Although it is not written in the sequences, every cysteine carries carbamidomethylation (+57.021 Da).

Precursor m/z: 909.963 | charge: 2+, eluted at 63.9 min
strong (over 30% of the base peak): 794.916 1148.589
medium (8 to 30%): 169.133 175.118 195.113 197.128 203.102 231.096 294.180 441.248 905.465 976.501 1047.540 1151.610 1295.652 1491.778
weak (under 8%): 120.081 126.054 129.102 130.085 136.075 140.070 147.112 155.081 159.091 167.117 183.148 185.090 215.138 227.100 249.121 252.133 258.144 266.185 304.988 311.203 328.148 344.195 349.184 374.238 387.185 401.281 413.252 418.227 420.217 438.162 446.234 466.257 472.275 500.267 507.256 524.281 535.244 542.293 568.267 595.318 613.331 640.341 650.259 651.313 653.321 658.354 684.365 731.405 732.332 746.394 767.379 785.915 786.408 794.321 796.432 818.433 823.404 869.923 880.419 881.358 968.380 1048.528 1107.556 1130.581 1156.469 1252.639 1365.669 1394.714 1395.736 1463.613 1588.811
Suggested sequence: TEPPVFTAASSNSELIR
Match confidence: 99%
Close rivals: -
Modifications: none; Chemical formula: C79H127N21O28; Calculated mass: 1817.9159 Da; Backbone bonds with an ion: 12 of 16; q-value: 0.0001; Protein: Deubiquitinating protein VCPIP1 (Vcpip1, Q8CDG3); Species: Mus musculus
Peaks accounted for: imm. F 120.081 | internal-PP-CO 167.117 | internal-PV-CO 169.133 | y1 175.118 | internal-PP 195.113 | internal-PV 197.128 | a2 203.102 | internal-EP 227.100 | b2 231.096 | internal-FT 249.121 | internal-PPV 294.180 | b3 328.148 | internal-PVF 344.195 | y3 401.281 | internal-PPVF 441.248 | y10++ 524.281 | internal-PPVFT 542.293 | internal-PPVFTA 613.331 | b6-H2O 653.321 | y6 731.405 | y14++ 746.394 | y15-H2O++ 785.915 | y15-NH3++ 786.408 | y15++ 794.916 | y7 818.433 | y8 905.465 | y9 976.501 | y10 1047.540 | y11-H2O 1130.581 | y11 1148.589 | y12 1295.652 | y13 1394.714 | y14 1491.778 | y15 1588.811

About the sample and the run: Source organism: Mus musculus. Sample conditions: material: male germ cells; fraction: fraction 2. The proteins underwent trypsin digestion. These are HCD spectra acquired on Q Exactive HF.